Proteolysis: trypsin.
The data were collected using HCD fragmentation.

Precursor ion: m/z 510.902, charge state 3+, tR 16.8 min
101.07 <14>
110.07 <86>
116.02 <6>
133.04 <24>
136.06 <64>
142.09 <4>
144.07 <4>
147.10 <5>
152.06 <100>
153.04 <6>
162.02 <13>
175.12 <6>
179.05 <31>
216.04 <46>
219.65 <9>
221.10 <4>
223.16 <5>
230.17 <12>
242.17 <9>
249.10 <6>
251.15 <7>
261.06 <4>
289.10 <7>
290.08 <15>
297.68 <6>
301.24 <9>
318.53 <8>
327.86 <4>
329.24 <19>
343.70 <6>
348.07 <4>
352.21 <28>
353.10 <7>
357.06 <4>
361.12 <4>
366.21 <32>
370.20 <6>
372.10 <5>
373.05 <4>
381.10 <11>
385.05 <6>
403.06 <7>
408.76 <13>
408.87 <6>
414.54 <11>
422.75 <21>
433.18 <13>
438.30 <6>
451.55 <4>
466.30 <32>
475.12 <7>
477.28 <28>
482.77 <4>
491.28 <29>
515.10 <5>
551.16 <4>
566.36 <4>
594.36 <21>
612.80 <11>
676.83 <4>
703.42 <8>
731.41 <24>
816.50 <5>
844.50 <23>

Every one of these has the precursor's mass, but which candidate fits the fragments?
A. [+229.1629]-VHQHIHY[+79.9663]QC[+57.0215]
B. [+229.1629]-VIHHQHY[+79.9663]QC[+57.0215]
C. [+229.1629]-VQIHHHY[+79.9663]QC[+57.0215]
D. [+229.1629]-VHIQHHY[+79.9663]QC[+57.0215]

Answer: A ([+229.1629]-VHQHIHY[+79.9663]QC[+57.0215]). Matched b and y ions by option: 12 for A, 7 for B, 7 for C and 8 for D.

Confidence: 99%
Fragment annotation: [(101.07, "imm(Q)"), (110.07, "imm(H)"), (133.04, "imm(C(cam))"), (179.05, "y1"), (216.04, "imm(Y(ph))"), (223.16, "HI-CO internal"), (230.17, "intact tag"), (251.15, "HI internal"), (289.10, "y2-H2O"), (290.08, "y2-NH3"), (297.68, "b3++"), (301.24, "a1"), (329.24, "b1"), (353.10, "HY[+79.9663]-CO internal"), (366.21, "b4++"), (372.10, "Y[+79.9663]Q internal"), (381.10, "HY[+79.9663] internal"), (422.75, "b5++"), (438.30, "a2"), (466.30, "b2"), (482.77, "b6-NH3++"), (491.28, "b6++"), (566.36, "a3"), (594.36, "b3"), (612.80, "b7++"), (676.83, "b8++"), (703.42, "a4"), (731.41, "b4"), (816.50, "a5"), (844.50, "b5")]